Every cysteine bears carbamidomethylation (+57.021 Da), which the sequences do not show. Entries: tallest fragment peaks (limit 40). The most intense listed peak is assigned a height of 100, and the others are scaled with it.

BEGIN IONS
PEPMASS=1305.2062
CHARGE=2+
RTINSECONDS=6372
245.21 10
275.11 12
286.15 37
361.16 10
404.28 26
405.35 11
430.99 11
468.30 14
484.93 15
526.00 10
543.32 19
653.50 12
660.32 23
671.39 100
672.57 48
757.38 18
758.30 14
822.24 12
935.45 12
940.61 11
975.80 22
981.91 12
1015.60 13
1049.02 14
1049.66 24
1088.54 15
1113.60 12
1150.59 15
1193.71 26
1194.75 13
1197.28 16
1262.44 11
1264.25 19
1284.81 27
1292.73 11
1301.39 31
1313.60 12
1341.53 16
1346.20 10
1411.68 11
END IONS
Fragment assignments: {"275.11": "y(3)", "404.28": "y(4)", "671.39": "y(7)", "1193.71": "y(12)", "1292.73": "y(13)", "975.80": "y(20)^2", "1049.02": "y(21)^2", "286.15": "b(3)", "660.32": "b(6)", "757.38": "b(7)", "940.61": "b(9)-NH3", "672.57": "y(7) 13C", "1194.75": "y(12) 13C"}
Possible identities: {"DGLVQFPTVM[Oxidation]GGVVPVINVPGIEAGK": 0.90}
Formula: C118H193N29O35S
Monoisotopic mass: 2608.3935 Da
Intensity explained: 48%
Bond coverage: 9 of 25
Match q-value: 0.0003
Protein's organism: Methylorubrum extorquens
Observed mass: 2608.398 Da

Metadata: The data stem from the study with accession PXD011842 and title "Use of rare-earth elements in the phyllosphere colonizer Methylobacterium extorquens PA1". The sample analysed here came from Methylorubrum extorquens PA1. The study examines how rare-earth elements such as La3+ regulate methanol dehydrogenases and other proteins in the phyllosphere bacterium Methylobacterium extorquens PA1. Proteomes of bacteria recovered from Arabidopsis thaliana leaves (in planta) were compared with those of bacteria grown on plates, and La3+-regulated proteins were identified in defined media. Sample details: strain: PA1; material: bacterial cells; setting: in planta (Arabidopsis thaliana phyllosphere). Protease for the digest: trypsin. The instrument in this experiment was Orbitrap Fusion; ions were fragmented by HCD. Fragment m/z values are accurate only to about 0.5.